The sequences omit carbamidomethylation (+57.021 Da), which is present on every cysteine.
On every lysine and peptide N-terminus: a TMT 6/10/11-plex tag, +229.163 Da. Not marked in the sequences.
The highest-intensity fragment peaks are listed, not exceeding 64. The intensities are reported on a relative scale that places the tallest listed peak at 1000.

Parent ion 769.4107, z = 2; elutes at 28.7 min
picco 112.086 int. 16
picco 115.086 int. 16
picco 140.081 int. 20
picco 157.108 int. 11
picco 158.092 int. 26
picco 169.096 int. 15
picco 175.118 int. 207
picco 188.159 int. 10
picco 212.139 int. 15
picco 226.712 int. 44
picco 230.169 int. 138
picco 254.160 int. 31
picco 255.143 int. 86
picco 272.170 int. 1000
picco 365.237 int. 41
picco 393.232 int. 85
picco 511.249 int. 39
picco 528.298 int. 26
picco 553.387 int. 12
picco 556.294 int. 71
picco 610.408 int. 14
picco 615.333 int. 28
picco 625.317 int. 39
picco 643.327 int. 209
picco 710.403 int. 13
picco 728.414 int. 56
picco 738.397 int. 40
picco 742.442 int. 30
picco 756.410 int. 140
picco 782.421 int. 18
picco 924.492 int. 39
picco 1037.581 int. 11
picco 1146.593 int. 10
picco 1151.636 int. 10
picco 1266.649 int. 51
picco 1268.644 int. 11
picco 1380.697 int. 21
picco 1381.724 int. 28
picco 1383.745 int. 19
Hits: {"YYSLPALNDPR": "99%"}
Modifications: only the fixed ones | Theoretical neutral mass: 1536.8139 Da | Precursor error: -4.6 ppm | Residues whose order the peaks leave open: P5-A6, N8-D9
Assigned peaks: 175.118: y1 | 272.170: y2 | 393.232: b1 | 556.294: b2 | 643.327: b3 | 756.410: b4 | 924.492: b6 | 1037.581: b7 | 1266.649: b9 | 157.108: y1-H2O | 158.092: y1-NH3 | 254.160: y2-H2O | 255.143: y2-NH3 | 625.317: b3-H2O | 738.397: b4-H2O | 365.237: a1 | 528.298: a2 | 615.333: a3 | 728.414: a4 | 169.096: int. PA | 511.249: int. PALND | 112.086: Imm-R-NH3 | 230.169: cleaved tag

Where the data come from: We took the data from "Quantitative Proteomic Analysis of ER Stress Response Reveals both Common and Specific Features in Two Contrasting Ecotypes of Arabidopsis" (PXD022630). Species sampled: Arabidopsis thaliana. Experimental condition: material: whole seedlings. Enzyme: trypsin. Spectra were recorded on Q Exactive using HCD fragmentation.